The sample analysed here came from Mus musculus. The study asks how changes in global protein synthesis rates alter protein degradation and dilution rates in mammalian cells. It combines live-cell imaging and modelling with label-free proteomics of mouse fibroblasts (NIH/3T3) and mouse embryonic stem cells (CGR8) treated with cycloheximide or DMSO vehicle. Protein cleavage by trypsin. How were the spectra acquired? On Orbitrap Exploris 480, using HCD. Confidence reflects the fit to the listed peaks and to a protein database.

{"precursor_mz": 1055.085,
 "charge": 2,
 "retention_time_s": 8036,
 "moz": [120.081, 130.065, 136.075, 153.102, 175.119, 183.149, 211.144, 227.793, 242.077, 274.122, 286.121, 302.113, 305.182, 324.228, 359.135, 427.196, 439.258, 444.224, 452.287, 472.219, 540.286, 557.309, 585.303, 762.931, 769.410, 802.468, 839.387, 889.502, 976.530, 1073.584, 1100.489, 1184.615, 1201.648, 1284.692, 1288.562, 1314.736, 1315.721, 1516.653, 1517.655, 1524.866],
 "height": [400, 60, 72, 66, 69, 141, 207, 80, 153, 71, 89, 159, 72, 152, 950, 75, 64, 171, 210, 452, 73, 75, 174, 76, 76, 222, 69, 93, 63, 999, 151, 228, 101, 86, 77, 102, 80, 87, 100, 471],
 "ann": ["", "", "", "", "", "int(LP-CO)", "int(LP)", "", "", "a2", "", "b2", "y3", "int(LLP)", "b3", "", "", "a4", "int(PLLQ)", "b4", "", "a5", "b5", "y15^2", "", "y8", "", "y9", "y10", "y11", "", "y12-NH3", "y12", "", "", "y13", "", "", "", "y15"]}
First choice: DWGLLPLLQPSSPSSLLSAK
Reliability: 0.99
Modified residues: none
Matched intensity: 73%
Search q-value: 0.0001
Precursor neutral mass: 2108.155 Da